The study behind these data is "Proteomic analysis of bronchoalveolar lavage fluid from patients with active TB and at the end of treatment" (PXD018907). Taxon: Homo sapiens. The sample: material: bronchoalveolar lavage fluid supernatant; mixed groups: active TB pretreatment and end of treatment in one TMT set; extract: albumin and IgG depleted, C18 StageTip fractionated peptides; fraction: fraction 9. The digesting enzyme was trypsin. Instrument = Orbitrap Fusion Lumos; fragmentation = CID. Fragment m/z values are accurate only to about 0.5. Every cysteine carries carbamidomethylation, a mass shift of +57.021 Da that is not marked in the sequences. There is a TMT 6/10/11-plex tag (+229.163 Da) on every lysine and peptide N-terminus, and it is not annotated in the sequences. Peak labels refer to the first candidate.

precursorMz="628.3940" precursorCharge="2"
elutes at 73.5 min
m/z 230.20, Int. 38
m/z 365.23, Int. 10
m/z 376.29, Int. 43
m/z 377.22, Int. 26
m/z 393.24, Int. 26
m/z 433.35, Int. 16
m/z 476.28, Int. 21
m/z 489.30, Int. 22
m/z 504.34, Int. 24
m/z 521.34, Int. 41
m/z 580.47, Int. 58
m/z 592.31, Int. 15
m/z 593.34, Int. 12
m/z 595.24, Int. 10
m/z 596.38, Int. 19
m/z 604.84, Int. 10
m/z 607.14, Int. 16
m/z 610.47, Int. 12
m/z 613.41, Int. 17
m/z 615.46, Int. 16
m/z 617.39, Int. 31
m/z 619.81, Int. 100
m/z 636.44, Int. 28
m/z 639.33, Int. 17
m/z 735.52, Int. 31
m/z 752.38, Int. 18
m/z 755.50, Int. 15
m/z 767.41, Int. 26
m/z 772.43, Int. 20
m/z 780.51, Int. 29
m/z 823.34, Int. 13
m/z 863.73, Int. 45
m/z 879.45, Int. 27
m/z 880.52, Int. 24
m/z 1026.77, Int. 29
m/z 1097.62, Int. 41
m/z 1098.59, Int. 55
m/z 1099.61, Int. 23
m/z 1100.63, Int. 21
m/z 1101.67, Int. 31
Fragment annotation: [(376.29, "y1 +K"), (433.35, "y2 +G"), (504.34, "y3 +A"), (617.39, "y4 +I"), (780.51, "y5 +Y"), (879.45, "y6 +V"), (377.22, "b1 +F"), (476.28, "b2 +V"), (639.33, "b3 +Y"), (752.38, "b4 +I"), (823.34, "b5 +A"), (880.52, "b6 +G"), (619.81, "p-18^2")]
Putative IDs: {"FVYIAGK": "firm"}
Molecular formula: C56[13C]8H100N10[15N]2O13; Backbone bonds with an ion: 6 of 6; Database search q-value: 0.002; Organism: Homo sapiens; Neutral mass: 1254.773 Da; Cleavage: one end was not made by the enzyme; Order taken from the database: none